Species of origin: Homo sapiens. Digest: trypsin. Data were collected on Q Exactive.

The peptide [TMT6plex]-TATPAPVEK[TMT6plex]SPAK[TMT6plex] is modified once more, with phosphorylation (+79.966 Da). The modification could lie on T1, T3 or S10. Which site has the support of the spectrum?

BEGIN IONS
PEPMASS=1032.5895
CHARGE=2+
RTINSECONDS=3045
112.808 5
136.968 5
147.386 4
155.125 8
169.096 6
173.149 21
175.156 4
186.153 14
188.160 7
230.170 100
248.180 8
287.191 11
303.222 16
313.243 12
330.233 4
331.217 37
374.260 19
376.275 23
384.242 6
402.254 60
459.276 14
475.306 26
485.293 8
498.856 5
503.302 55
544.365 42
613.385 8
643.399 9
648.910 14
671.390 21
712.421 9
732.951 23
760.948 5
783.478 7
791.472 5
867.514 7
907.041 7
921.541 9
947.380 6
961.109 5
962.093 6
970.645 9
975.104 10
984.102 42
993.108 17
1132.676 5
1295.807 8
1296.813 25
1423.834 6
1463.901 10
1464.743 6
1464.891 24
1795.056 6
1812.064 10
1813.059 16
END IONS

The modification is located at S10, i.e. [TMT6plex]-TATPAPVEK[TMT6plex]S[Phospho]PAK[TMT6plex]. The assignment to S10 agrees with b3 at 503.302, b5 at 671.390 and b7 at 867.514, while the assignment to T3 does not. There is a fit between b1 at 331.217, b2 at 402.254 and b3 at 503.302 and S10, and none between b1 at 331.217, b2 at 402.254 and b3 at 503.302 and T1.

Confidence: 99%
Ion assignments:
cleaved tag 230.170
b2 402.254
b3 503.302
y3 544.365
b1 331.217
a3 475.306
y1 376.275
b5 671.390
a2 374.260
a1 303.222
y10-H3PO4 1463.901
a5 643.399
y5-H3PO4 970.645
b3-H2O 485.293
y8-H3PO4 1295.807
y4-H3PO4 613.385
b7 867.514
b2-H2O 384.242
internal PA 169.096